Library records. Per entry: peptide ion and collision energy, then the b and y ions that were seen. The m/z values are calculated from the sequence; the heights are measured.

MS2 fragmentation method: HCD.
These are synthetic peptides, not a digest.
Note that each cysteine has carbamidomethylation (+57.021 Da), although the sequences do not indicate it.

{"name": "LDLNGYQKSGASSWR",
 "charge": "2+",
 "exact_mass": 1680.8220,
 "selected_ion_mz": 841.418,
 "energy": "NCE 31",
 "msms": [[175.119, 280, "y1+"], [229.118, 320, "b2+"], [342.202, 70, "b3+"], [361.198, 100, "y2+"], [439.728, 30, "y8++"], [448.230, 90, "y3+"], [456.245, 40, "b4+"], [513.267, 80, "b5+"], [535.262, 180, "y4+"], [585.289, 40, "y10++"], [606.299, 90, "y5+"], [613.799, 220, "y11++"], [663.321, 490, "y6+"], [670.821, 280, "y12++"], [676.330, 70, "b6+"], [727.363, 490, "y13++"], [750.353, 999, "y7+"], [784.876, 200, "y14++"], [804.389, 50, "b7+"], [878.448, 599, "y8+"], [1006.506, 639, "y9+"], [1019.516, 50, "b9+"], [1169.570, 160, "y10+"], [1226.591, 380, "y11+"], [1321.638, 30, "b13+"], [1340.634, 230, "y12+"]]}

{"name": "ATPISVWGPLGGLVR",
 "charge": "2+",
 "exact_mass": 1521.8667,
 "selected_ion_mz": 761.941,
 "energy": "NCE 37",
 "msms": [[173.092, 50, "b2+"], [175.119, 160, "y1+"], [270.145, 60, "b3+"], [274.187, 20, "y2+"], [356.229, 20, "y7++"], [383.229, 30, "b4+"], [444.293, 20, "y4+"], [470.261, 20, "b5+"], [501.314, 70, "y5+"], [614.398, 20, "y6+"], [711.451, 320, "y7+"], [755.409, 10, "b7+"], [768.473, 879, "y8+"], [954.552, 999, "y9+"], [1053.620, 240, "y10+"], [1140.652, 639, "y11+"], [1253.736, 70, "y12+"], [1350.789, 70, "y13+"]]}

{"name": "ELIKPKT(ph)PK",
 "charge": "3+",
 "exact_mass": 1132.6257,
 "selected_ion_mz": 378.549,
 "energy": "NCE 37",
 "msms": [[147.113, 370, "y1+"], [244.166, 999, "y2+"], [291.186, 290, "b5++"], [325.667, 60, "y5++"], [389.715, 60, "y6++"], [425.180, 60, "y3+"], [650.327, 589, "y5+"], [778.422, 40, "y6+"]]}

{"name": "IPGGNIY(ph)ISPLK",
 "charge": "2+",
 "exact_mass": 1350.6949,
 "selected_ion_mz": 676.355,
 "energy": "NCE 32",
 "msms": [[147.113, 80, "y1+"], [211.144, 40, "b2+"], [260.197, 20, "y2+"], [357.250, 120, "y3+"], [439.230, 40, "b5+"], [444.282, 80, "y4+"], [552.314, 10, "b6+"], [557.366, 40, "y5+"], [619.813, 999, "y11++"], [795.344, 60, "b7+"], [800.395, 110, "y6+"], [908.428, 20, "b8+"], [913.479, 50, "y7+"], [995.460, 20, "b9+"], [1027.522, 30, "y8+"], [1084.544, 50, "y9+"], [1092.513, 30, "b10+"], [1141.565, 180, "y10+"], [1205.597, 10, "b11+"], [1238.618, 50, "y11+"]]}

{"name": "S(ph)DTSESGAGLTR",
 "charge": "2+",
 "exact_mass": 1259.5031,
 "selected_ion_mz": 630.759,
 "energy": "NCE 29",
 "msms": [[175.119, 150, "y1+"], [276.167, 150, "y2+"], [283.033, 70, "b2+"], [384.080, 150, "b3+"], [446.272, 260, "y4+"], [517.309, 120, "y5+"], [574.331, 460, "y6+"], [661.363, 999, "y7+"], [790.405, 470, "y8+"], [877.437, 579, "y9+"], [978.485, 140, "y10+"]]}